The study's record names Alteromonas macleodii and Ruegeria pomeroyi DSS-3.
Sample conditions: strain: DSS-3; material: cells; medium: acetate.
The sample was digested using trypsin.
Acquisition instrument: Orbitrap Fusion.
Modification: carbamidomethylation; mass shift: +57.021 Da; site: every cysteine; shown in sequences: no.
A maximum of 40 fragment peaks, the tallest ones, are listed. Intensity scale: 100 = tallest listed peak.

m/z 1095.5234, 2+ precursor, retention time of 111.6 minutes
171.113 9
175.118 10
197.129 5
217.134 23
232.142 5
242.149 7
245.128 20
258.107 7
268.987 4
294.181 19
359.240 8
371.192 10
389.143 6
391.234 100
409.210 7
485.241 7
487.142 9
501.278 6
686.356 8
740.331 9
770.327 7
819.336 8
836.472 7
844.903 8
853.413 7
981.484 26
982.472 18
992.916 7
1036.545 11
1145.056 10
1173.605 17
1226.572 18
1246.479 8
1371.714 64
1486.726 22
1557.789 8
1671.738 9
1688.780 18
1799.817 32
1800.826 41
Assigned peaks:
171.113 b2
217.134 internal-PF-28
242.149 b3
245.128 internal-PF
258.107 internal-GAE
294.181 y2
371.192 b4
391.234 y3
501.278 y4-18
686.356 y12(2+)
819.336 b8
836.472 y7
844.903 y15(2+)
1036.545 y9
1173.605 y10
1371.714 y12
1486.726 y13
1557.789 y14
1671.738 b16
1688.780 y15
1799.817 b17
1800.826 b17+i
Best hit: IGAEMMADPTHAEGFLQPFK
Estimated confidence: 0.99
Molecular formula: C98H148N24O29S2 | Calculated monoisotopic mass: 2189.0285 Da | Mass error: +1.7 ppm | Matched intensity: 72% | Protein: Mechanosensitive ion channel family protein (SPO1871, Q5LS97) | Order taken from the database: I1-G2, P9-T10, A12-E13, G14-L16, F19-K20